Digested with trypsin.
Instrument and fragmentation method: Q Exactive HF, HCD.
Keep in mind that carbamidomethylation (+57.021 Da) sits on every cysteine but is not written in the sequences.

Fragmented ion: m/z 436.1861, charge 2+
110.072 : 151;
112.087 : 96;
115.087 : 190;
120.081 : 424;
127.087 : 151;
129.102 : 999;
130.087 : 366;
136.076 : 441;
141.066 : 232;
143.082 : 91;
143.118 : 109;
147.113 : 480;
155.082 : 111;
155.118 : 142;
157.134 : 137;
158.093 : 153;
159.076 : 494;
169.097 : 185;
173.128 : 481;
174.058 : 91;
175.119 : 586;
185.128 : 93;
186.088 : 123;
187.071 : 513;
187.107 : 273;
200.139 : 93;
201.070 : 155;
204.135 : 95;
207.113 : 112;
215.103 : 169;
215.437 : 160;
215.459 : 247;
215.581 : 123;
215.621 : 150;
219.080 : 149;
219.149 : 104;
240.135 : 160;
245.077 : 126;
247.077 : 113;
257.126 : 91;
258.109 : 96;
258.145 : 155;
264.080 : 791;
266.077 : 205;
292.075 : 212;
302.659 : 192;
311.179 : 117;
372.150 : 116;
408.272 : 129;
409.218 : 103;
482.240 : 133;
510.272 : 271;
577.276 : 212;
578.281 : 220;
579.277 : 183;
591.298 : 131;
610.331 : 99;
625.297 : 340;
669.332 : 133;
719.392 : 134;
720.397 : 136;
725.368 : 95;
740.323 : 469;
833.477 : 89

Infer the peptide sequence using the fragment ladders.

The neutral mass is 870.358 Da for the 2+ precursor at m/z 436.1861.

Reading the y ions from the C-terminus, with water plus a proton (19.018) as the start:
y1 175.119: +156.101 = R
y3 409.218: +234.099 = possibly A + Y, or F + S, or H + P (order not shown)
y4 510.272: +101.054 = T
y5 625.297: +115.025 = D
y6 740.323: +115.026 = D
Difference between MH+ and the last y ion: 131.04 = M

Result: MDDT(234.099 Da)R, incomplete where a mass is shown.

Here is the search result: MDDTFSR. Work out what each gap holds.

Gap 234.099 -> FS (234.100)
Calculated mass 870.354 Da; observed 870.358 Da.

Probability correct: 0.95
Assignments:
ion	m/z
immonium R-NH3	112.087
immonium F	120.081
y1-NH3	158.093
y1	175.119
a2	219.080
b2	247.077
y3	409.218
y4	510.272
y5	625.297
y6	740.323